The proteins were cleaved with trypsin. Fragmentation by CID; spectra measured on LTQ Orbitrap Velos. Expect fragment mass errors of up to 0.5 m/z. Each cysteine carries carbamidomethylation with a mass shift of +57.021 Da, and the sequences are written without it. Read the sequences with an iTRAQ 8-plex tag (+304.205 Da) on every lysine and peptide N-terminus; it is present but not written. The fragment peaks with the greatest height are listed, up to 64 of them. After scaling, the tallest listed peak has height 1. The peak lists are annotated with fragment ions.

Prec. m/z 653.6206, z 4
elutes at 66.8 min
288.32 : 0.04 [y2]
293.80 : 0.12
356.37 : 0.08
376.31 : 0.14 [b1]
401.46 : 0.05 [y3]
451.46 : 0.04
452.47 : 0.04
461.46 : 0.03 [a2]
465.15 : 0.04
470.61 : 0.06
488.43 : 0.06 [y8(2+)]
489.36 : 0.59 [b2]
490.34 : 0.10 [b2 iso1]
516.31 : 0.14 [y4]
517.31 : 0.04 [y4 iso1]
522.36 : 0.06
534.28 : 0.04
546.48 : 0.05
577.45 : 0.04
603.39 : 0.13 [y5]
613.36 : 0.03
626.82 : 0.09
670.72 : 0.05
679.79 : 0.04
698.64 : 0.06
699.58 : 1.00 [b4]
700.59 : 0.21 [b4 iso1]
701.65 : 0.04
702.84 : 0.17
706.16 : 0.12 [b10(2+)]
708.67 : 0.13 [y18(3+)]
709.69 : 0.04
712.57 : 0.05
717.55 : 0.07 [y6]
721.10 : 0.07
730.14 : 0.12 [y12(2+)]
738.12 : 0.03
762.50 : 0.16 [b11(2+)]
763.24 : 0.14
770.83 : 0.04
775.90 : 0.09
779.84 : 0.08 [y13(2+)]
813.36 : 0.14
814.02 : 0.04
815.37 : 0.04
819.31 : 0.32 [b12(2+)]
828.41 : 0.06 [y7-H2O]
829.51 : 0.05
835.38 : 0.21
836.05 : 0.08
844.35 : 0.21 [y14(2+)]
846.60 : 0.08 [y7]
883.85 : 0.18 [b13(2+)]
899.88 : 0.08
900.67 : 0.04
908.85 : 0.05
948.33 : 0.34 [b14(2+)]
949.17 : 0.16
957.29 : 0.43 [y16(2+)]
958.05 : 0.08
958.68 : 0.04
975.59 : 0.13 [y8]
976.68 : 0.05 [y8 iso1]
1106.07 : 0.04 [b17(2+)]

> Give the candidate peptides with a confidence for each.
AIPLPEEVTRILEENSDLIR
Posterior probability: 0.99
Next best: none found

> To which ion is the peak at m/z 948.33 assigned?
m/z 948.33, ion b14(2+), the first 14 residues (AIPLPEEVTRILEE), charge 2+.

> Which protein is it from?
Elongation factor-like GTPase 1 (Efl1, A6JCK4, Rattus norvegicus), residues 755 to 774.

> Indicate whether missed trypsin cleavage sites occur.
Cleavage did not occur after R10; the total is 1.